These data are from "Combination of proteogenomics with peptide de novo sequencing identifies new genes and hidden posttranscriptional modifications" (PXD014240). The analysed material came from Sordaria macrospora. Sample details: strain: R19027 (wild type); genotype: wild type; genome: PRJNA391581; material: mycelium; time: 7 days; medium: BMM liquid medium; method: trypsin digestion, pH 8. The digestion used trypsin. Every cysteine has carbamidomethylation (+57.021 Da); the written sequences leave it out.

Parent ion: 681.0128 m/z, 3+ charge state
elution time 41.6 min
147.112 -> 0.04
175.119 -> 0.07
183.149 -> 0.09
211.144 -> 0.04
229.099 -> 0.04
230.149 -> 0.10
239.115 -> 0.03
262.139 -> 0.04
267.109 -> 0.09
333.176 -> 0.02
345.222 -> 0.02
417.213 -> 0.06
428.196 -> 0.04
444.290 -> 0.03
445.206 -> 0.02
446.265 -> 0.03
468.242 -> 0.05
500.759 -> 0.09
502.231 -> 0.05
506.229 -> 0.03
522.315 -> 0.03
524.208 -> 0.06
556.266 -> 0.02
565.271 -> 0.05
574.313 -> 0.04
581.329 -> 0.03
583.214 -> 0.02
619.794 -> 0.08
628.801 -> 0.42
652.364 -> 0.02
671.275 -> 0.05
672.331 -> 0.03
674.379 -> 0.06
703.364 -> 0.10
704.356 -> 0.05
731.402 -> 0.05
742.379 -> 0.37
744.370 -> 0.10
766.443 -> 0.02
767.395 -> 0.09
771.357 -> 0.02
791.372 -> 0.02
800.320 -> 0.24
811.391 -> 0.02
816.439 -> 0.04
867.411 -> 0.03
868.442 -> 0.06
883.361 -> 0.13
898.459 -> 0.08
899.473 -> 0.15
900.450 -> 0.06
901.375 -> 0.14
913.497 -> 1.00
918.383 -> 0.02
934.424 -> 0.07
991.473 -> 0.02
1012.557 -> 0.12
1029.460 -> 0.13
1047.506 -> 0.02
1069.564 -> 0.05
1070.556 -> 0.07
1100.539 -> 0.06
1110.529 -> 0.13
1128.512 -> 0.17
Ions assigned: {"147.112": "y1 +K", "262.139": "y2 +D", "333.176": "y3 +A", "446.265": "y4 +L", "574.313": "y5 +Q", "703.364": "y6 +E", "816.439": "y7 +I", "913.497": "y8 +P", "1012.557": "y9 +V", "267.109": "b2 +HE", "524.208": "b4 +QE", "671.275": "b5 +F", "800.320": "b6 +E", "901.375": "b7 +T", "1029.460": "b8 +K", "1128.512": "b9 +V", "883.361": "b7-H2O", "506.229": "b8-H2O++", "1110.529": "b9-H2O", "556.266": "b9-NH3++", "239.115": "a2", "1100.539": "a9", "183.149": "internal PI-CO", "211.144": "internal PI", "230.149": "internal TK", "468.242": "internal PIEQ", "581.329": "internal PIEQL", "652.364": "internal PIEQLA"}
Possible identities: {"HEQEFETKVPIEQLADK": "confident, 99%"}
Molecular formula: C90H141N23O31; Calculated mass: 2040.0164 Da; Share of listed intensity explained: 55%; Cleavages seen: 14 of 16; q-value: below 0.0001; From protein: TRUD domain-containing protein (SMACR_02190, A0A8S8ZRL7); Residues: 694-710; Residues whose order the peaks leave open: H1-E2, Q3-E4